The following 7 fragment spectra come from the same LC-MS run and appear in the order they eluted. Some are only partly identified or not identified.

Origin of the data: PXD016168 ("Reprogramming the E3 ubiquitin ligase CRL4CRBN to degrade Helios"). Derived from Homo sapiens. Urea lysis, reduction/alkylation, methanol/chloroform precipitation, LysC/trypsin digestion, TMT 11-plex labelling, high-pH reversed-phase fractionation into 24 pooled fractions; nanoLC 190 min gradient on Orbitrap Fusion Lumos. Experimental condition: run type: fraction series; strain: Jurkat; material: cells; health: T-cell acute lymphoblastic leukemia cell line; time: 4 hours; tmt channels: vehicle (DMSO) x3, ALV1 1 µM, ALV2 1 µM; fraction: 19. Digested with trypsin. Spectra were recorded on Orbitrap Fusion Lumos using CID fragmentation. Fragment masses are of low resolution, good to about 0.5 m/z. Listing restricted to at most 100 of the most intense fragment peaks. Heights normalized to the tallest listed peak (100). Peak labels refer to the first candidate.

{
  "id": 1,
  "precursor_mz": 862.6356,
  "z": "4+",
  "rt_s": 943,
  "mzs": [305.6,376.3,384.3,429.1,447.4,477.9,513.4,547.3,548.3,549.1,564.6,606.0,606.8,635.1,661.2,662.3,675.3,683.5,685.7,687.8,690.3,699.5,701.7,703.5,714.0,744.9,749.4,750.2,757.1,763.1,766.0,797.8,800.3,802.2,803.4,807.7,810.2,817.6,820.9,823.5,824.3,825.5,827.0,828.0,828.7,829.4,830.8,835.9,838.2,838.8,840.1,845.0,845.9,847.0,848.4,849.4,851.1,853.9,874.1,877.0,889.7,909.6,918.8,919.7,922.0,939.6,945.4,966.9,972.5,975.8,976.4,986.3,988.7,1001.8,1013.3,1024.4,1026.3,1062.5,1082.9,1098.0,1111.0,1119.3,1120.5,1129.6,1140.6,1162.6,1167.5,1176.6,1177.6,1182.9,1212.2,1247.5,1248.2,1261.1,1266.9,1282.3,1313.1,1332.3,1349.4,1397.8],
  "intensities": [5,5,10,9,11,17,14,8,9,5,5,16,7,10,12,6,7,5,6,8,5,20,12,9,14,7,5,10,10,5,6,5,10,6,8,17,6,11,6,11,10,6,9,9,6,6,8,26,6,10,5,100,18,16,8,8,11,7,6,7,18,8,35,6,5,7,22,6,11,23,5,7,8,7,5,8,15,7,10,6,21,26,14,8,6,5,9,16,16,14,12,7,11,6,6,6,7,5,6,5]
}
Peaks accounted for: {"835.9": "b15++", "1119.3": "y20++", "975.8": "y17++", "945.4": "y26+++", "699.5": "b12++", "889.7": "y15++", "477.9": "b7++", "1176.6": "y21++", "1026.3": "y18++", "513.4": "b8++", "1212.2": "y22++", "823.5": "b6+", "447.4": "y2+", "635.1": "b11++", "827.0": "b15-H2O++", "703.5": "y5+", "1247.5": "y23++", "1313.1": "y24++", "1261.1": "b23++", "1397.8": "b12+", "376.3": "y1+"}
Top hit: (+229.16)-QAGEAHMAADGETN(+0.98)GSC(+57.02)ENSDASSHANAAK(+229.16)
Confidence: fair, 75%
Other candidates: -

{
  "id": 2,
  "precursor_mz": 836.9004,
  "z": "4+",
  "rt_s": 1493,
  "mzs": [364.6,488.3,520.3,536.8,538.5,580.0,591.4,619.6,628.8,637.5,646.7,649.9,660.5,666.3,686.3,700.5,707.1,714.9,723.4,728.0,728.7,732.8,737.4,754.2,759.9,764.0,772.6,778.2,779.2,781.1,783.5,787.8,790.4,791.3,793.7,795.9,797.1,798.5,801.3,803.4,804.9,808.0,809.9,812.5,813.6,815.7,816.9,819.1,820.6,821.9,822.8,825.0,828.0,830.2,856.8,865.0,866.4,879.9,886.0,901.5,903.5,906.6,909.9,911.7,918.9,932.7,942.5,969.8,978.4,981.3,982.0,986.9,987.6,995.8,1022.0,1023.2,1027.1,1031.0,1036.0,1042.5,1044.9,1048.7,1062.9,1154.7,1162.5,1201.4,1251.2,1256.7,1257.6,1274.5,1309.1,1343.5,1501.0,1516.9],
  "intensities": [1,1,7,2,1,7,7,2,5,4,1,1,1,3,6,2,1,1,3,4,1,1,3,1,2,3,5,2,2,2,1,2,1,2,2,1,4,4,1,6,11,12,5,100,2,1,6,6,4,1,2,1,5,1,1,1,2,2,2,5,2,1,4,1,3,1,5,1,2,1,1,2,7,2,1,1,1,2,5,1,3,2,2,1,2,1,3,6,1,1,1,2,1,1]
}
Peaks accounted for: {"812.5": "precursor-H3PO4++++", "520.3": "y3+", "580.0": "b7-H3PO4++", "591.4": "y4+", "901.5": "y15++", "772.6": "b10++", "637.5": "b8-H3PO4++", "723.4": "b10-H3PO4++", "793.7": "y13++", "700.5": "b5-H3PO4+", "536.8": "y8++", "781.1": "b11-H3PO4++"}
Top hit: (+229.16)-GNTES(+79.97)K(+229.16)TDGDDTETVPSEQSHASGK(+229.16)
Confidence: tentative, 50%
Other candidates: (+229.16)-GNT(+79.97)ESK(+229.16)TDGDDTETVPSEQSHASGK(+229.16) [speculative, 25%]; (+229.16)-GNTESK(+229.16)T(+79.97)DGDDTETVPSEQSHASGK(+229.16) [speculative, 20%]
The fragments leave the site open.

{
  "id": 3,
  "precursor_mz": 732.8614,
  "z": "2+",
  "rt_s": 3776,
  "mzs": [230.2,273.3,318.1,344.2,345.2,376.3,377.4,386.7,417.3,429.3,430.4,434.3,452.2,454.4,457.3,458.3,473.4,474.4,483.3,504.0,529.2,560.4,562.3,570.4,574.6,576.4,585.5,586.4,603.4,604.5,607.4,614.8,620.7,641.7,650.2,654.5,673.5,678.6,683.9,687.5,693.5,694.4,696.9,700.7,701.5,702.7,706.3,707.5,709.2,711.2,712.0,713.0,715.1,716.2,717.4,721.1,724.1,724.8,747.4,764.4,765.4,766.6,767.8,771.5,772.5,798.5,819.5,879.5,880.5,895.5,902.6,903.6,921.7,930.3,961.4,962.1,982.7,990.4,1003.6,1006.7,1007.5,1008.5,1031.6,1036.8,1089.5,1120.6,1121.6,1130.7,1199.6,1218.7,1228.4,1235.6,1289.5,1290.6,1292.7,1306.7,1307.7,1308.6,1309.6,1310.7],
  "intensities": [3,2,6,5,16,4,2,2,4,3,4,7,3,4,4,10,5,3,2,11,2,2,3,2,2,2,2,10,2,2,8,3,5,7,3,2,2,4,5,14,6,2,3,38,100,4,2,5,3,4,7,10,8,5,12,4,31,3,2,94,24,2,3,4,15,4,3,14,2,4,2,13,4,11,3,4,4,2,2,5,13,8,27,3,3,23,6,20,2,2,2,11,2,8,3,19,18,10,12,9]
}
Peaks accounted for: {"701.5": "b4+", "764.4": "y6+", "724.1": "precursor-H2O++", "1031.6": "b7+", "765.4": "y6+ M+1", "1120.6": "y9+", "1130.7": "b8+", "345.2": "b1+", "772.5": "b5+", "879.5": "y7+", "903.6": "b6+", "1007.5": "y8+", "586.4": "b3+", "458.3": "b2+", "1290.6": "b9+", "1008.5": "y8+ M+1", "434.3": "y3+", "693.5": "y5+", "1121.6": "y9+ M+1", "417.3": "y3-NH3+", "430.4": "a2+", "562.3": "y4+", "694.4": "y5+ M+1", "673.5": "a4+", "1003.6": "a7+", "880.5": "y7+ M+1", "747.4": "y6-NH3+"}
Top hit: (+229.16)-N(+0.98)LQDAMQVC(+57.02)R
Confidence: good, 95%
Other candidates: -

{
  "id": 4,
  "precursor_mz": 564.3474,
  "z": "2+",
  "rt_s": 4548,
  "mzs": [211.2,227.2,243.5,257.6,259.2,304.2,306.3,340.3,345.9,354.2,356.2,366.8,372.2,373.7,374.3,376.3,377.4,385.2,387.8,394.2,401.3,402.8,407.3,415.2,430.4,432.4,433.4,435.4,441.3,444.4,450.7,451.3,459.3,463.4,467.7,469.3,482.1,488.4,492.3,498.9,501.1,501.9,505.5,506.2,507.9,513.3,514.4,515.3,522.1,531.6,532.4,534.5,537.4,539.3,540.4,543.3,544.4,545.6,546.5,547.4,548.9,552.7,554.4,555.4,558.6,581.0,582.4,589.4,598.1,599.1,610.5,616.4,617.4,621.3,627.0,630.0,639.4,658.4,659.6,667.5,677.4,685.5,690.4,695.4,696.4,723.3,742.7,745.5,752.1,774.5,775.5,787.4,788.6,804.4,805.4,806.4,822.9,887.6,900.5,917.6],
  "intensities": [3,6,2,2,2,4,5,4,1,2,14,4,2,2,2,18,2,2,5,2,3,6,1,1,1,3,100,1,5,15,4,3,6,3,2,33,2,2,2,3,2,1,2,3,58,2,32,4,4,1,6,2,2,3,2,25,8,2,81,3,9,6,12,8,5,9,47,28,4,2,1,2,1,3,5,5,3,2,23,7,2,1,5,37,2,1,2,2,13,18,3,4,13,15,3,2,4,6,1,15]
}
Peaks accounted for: {"433.4": "y2+", "546.5": "y3+", "507.9": "y7++", "582.4": "b5+", "695.4": "b6+", "469.3": "b4+", "659.6": "y4+", "376.3": "y1+", "917.6": "y6+", "788.6": "y5+", "554.4": "a5+", "667.5": "a6+", "441.3": "a4+", "340.3": "b3+", "451.3": "b4-H2O+", "547.4": "y3+ M+1", "211.2": "b2+", "677.4": "b6-H2O+", "377.4": "y1+ M+1", "696.4": "b6+ M+1"}
Top hit: IPEEILGK(+229.16)
Confidence: firm, 99%
Other candidates: -

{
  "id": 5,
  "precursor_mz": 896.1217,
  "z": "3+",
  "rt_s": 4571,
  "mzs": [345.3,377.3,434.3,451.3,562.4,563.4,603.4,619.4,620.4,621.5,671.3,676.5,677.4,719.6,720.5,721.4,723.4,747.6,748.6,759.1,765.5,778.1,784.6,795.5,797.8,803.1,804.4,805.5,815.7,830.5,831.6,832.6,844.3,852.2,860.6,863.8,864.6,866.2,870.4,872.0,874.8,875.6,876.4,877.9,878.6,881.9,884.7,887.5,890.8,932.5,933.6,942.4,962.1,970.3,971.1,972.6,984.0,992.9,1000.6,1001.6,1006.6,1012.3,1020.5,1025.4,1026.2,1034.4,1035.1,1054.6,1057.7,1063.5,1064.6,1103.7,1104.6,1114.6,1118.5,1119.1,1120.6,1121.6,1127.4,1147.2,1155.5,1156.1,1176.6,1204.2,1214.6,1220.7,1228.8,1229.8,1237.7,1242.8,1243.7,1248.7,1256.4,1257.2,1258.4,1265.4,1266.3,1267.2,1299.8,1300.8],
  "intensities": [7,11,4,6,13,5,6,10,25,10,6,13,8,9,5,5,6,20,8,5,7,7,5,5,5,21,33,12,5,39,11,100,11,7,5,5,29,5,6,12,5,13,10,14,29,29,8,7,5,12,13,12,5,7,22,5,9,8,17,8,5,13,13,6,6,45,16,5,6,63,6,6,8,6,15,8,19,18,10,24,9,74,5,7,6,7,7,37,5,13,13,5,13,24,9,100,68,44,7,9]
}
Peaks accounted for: {"1063.5": "y11+", "1034.4": "b21++ or y23++", "804.4": "b7+", "620.4": "y6+", "747.6": "b6+", "1120.6": "y12+", "1000.6": "b9+", "877.9": "b17++", "676.5": "b5+", "1242.8": "b12+", "875.6": "y9+", "562.4": "b3+", "942.4": "y20++", "932.5": "y10+", "805.5": "b7+ M+1", "844.3": "y18++", "377.3": "b1+ or y3-H2O+", "619.4": "b4+", "621.5": "y6+ M+1", "1127.4": "y25++", "1155.5": "y26++", "984.0": "b20++", "748.6": "b6+ M+1", "1001.6": "b9+ M+1", "1299.8": "b13+", "1064.6": "y11+ M+1", "1114.6": "b11+", "1057.7": "b10+", "721.4": "y7+", "815.7": "y17++", "563.4": "b3+ M+1"}
Top hit: (+229.16)-FGQGGAGPVGGQGPR(+14.02)GMGPGTPAGYGR
Confidence: good, 85%
Other candidates: -

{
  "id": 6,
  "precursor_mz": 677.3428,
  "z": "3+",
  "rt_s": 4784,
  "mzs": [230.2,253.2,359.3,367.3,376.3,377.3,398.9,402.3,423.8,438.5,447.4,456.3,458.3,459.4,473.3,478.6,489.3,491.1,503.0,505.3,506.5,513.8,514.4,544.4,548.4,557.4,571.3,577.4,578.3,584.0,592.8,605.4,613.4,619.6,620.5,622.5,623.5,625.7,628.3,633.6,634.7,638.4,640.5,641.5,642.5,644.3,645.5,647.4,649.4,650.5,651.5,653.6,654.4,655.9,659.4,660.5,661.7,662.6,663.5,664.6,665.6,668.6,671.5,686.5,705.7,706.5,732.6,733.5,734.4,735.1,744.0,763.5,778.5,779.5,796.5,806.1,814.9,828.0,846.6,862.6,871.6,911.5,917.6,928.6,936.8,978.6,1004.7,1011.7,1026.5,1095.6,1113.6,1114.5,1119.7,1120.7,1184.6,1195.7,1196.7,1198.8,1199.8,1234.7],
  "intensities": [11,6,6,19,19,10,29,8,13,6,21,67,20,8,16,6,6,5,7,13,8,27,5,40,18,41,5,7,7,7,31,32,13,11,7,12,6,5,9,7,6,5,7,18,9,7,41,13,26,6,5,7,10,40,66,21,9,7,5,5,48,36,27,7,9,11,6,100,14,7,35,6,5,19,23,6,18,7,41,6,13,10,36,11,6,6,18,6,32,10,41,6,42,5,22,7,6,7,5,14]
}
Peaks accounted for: {"733.5": "b4+", "456.3": "y8++", "659.4": "y6+", "1119.7": "b8+", "1113.6": "y10+", "557.4": "y10++", "846.6": "b5+", "544.4": "y5+", "917.6": "b6+", "744.0": "b11++", "605.4": "b3+", "1026.5": "y9+", "592.8": "y11++", "398.9": "y7++", "671.5": "precursor-H2O+++", "513.8": "y9++", "649.4": "y12++", "796.5": "y7+", "1184.6": "y11+", "447.4": "y8-H2O++", "660.5": "y6+ M+1", "458.3": "b2+", "779.5": "b12++ or y7-NH3+", "367.3": "b4++", "1004.7": "b7+", "641.5": "y6-H2O+", "814.9": "b13++", "548.4": "y10-H2O++", "473.3": "y4+", "1234.7": "b9+", "734.4": "b4+ M+1", "423.8": "b5++", "871.6": "b14++", "928.6": "b15++", "911.5": "y8+", "1095.6": "y10-H2O+", "642.5": "y6-H2O+ M+1", "459.4": "b2+ M+1", "402.3": "y3+", "577.4": "a3+", "686.5": "b10++", "862.6": "b14-H2O++", "359.3": "b1+", "1114.5": "y10+ M+1", "1120.7": "b8+ M+1"}
Top hit: (+229.16)-EVFQIASN(+0.98)DHDAAINR
Confidence: firm, 99%
Other candidates: -

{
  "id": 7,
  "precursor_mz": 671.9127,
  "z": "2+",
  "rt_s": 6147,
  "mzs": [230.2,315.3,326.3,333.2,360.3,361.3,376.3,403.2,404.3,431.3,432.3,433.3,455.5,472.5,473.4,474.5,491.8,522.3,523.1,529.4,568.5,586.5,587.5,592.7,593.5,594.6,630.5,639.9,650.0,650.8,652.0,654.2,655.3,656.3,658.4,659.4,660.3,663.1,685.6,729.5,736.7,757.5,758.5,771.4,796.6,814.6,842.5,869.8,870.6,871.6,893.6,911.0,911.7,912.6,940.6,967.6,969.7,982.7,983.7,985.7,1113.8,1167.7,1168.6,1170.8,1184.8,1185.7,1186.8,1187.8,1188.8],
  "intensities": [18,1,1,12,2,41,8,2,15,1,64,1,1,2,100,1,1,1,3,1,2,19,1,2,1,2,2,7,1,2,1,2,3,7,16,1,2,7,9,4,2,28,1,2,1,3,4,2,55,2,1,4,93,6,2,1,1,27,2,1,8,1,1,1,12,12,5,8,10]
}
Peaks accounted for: {"473.4": "y2+", "911.7": "y6+", "432.3": "b2+", "870.6": "b6+", "361.3": "b1+", "757.5": "b5+", "982.7": "y7+", "586.5": "y3+", "658.4": "b4+", "404.3": "a2+", "333.2": "a1+", "685.6": "y4+", "376.3": "y1+", "663.1": "precursor-H2O++", "912.6": "y6+ M+1", "842.5": "a6+", "729.5": "a5+", "814.6": "y5+", "871.6": "b6+ M+1", "630.5": "a4+", "983.7": "y7+ M+1", "474.5": "y2+ M+1", "433.3": "b2+ M+1", "659.4": "b4+ M+1", "587.5": "y3+ M+1", "758.5": "b5+ M+1"}
Top hit: (+229.16)-MAPEVLPK(+229.16)
Confidence: firm, 99%
Other candidates: -